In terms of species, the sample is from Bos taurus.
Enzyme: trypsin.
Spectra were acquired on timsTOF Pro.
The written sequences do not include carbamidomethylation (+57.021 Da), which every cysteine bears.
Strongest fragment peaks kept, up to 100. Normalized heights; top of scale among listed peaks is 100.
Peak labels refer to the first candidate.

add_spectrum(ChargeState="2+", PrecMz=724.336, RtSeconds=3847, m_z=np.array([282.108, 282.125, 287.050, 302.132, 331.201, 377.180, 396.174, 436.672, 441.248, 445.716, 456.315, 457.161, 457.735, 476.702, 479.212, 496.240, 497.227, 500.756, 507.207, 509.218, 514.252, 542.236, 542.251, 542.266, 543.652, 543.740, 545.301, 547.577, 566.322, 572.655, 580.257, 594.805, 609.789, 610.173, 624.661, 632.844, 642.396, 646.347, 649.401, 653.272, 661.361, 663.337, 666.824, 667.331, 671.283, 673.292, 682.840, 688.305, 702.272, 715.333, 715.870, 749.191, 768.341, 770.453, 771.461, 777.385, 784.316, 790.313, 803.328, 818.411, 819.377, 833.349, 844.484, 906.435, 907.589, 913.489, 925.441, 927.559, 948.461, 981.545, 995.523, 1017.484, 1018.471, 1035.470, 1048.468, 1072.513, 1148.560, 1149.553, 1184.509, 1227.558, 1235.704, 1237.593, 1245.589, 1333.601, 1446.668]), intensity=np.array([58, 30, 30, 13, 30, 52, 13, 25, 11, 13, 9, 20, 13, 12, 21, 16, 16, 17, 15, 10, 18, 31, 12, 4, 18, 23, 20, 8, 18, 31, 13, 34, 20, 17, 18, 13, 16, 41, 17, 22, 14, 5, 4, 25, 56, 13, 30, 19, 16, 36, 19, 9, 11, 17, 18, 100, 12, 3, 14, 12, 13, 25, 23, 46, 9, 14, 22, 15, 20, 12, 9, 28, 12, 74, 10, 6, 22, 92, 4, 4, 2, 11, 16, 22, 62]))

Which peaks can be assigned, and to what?
y5+ = 545.30, y6+ +T = 646.35, y7+ +M = 777.39, y8+ +E = 906.44, y9+ +E = 1035.47, y10+ +L = 1148.56, y12++ +PS = 666.82, b5+ = 542.25, b6+ +E = 671.28, y11-NH3++ = 609.79, b3-H2O+ = 282.11, b6-H2O+ = 653.27, b7-H2O+ = 784.32, a5+ = 514.25, precursor-H2O++ = 715.33, internal-TEA = 302.13

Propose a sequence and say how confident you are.
DPSLEEMTEAAVR (very strong)

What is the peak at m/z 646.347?
m/z 646.347 = y6+; the last 6 residues (TEAAVR), charge 1+.